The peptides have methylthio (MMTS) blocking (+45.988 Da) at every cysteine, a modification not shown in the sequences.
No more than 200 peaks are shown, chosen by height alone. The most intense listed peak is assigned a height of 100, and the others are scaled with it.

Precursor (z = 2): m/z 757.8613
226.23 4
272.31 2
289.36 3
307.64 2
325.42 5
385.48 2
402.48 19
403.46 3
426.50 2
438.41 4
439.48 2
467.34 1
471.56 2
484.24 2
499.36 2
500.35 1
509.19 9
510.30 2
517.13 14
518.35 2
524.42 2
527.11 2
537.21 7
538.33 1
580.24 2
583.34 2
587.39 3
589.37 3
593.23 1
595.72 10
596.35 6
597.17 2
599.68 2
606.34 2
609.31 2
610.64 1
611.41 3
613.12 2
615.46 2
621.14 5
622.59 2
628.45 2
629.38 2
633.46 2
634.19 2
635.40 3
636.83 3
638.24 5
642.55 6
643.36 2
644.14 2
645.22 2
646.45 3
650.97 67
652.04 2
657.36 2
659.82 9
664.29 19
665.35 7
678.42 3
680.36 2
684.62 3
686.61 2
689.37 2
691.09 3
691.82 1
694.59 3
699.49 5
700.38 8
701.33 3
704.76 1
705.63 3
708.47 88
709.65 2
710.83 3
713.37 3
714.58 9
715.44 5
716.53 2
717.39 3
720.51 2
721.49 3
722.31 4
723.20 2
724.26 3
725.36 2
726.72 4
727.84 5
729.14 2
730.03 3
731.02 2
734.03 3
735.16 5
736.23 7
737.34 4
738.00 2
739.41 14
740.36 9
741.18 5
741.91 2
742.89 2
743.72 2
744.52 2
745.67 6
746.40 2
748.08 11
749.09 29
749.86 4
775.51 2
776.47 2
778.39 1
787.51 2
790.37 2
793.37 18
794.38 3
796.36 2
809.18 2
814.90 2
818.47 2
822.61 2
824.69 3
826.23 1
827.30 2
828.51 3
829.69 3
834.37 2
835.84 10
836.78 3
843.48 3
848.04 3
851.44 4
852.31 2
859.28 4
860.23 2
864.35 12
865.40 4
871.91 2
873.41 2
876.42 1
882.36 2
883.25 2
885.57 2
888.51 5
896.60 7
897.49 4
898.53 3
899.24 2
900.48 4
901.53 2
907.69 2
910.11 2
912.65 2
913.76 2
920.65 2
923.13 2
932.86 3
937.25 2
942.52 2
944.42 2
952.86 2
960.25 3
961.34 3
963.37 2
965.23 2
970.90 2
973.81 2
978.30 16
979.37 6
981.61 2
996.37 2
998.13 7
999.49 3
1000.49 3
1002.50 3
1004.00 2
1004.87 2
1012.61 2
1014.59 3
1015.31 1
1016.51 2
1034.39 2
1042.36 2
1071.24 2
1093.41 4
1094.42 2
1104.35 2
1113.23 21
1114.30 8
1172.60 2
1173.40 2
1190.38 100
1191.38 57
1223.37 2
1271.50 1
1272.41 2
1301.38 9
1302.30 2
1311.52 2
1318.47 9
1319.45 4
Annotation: 509.19 a5, 517.13 y4, 537.21 b5, 538.33 b5 isotope, 595.72 y10 2+, 634.19 b6-NH3, 650.97 b6 or y11-H2O 2+, 659.82 y11 2+, 664.29 y5, 665.35 y5 isotope, 708.47 y12 2+, 722.31 b7, 723.20 b7 isotope, 793.37 y6, 794.38 y6 isotope, 864.35 y7, 865.40 y7 isotope, 978.30 y8, 979.37 y8 isotope, 1093.41 y9, 1094.42 y9 isotope, 1113.23 b10, 1114.30 b10 isotope, 1173.40 y10-NH3, 1190.38 y10, 1191.38 y10 isotope, 1301.38 y11-NH3, 1302.30 y11-NH3 isotope, 1318.47 y11, 1319.45 y11 isotope
Match: VPQPDNAEFDINR
Confidence: almost certain, 99%
Chemical formula: C65H99N19O23
Neutral mass: 1513.708 Da
Residues whose order the peaks leave open: I11-R13

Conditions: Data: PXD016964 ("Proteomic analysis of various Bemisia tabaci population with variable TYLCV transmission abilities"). The sample originates from Bemisia tabaci. Digestion protease: trypsin. The mass spectrometer used for acquisition was LTQ Orbitrap Velos. Fragment masses are of low resolution, good to about 0.5 m/z.